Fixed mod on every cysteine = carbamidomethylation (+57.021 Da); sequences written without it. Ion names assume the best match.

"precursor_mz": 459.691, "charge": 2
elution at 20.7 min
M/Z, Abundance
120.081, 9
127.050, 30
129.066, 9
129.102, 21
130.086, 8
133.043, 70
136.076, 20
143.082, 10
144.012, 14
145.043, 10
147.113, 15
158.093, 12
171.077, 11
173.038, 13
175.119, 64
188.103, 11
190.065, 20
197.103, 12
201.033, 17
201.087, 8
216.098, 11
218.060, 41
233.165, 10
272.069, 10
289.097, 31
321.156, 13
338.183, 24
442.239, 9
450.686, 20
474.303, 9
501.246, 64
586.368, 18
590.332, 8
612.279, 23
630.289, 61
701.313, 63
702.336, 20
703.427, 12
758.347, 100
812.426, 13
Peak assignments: 175.12: y1 +R; 338.18: y2 +Y; 501.25: y3 +Y; 630.29: y4 +E; 758.35: y6 +GA; 218.06: b2 +CG; 289.10: b3 +A; 158.09: y1-NH3; 321.16: y2-NH3; 612.28: y4-H2O; 133.04: a1; 190.07: a2; 450.69: prec-H2O 2+; 129.07: GA internal; 201.09: AE internal; 136.08: Y immonium
Ranking:
1. CGAEYYR (near certain, 99%)
Modified residues: only the fixed ones; Formula: C39H55N11O13S; Bonds covered: 6 of 6; From protein: Proteoglycan 4b (prg4b, A0A8C4IS11); Location: 29-35; Order not fixed by the main ion series: none

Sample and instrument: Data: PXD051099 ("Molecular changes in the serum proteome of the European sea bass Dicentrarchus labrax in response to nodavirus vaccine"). The origin of the sample is Dicentrarchus labrax. Experimental condition: material: blood serum. Digest: trypsin. Instrument of acquisition: Orbitrap Exploris 480.